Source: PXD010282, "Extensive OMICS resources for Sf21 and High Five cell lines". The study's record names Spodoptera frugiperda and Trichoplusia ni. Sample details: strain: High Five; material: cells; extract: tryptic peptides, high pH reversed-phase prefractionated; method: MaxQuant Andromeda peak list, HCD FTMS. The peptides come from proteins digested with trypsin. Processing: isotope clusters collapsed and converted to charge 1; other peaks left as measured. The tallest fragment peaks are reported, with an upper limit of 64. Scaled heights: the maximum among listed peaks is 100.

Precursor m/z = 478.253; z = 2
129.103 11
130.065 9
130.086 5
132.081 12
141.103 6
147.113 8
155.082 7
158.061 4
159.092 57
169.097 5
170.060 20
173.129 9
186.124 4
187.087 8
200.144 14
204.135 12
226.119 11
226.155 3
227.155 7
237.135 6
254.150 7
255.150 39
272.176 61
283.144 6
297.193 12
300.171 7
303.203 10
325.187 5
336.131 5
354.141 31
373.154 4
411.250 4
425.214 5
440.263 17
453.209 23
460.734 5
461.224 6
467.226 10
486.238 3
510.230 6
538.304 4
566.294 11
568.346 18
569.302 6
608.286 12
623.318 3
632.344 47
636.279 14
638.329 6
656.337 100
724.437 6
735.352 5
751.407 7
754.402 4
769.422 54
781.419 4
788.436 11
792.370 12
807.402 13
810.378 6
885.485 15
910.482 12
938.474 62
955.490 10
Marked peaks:
y1 147.113
y2 204.135
y3 303.203
y4 440.263
y5 569.302
y6 656.337
y7 769.422
b2 300.171
y1-H2O 129.103
y1-NH3 130.086
y2-H2O 186.124
y6-H2O 638.329
y7-H2O 751.407
a2 272.176
int. SEH-H2O 336.131
int. SEH 354.141
int. SEHV 453.209
int. LSEH 467.226
W immonium 159.092
Interpretation: WLSEHVGK 0.99
PTMs: none
Chemical formula: C44H66N12O12
Monoisotopic mass: 954.4923 Da
Explained intensity: 47%
Cleavages seen: 7 of 7
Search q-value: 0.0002
Measured neutral mass: 954.491 Da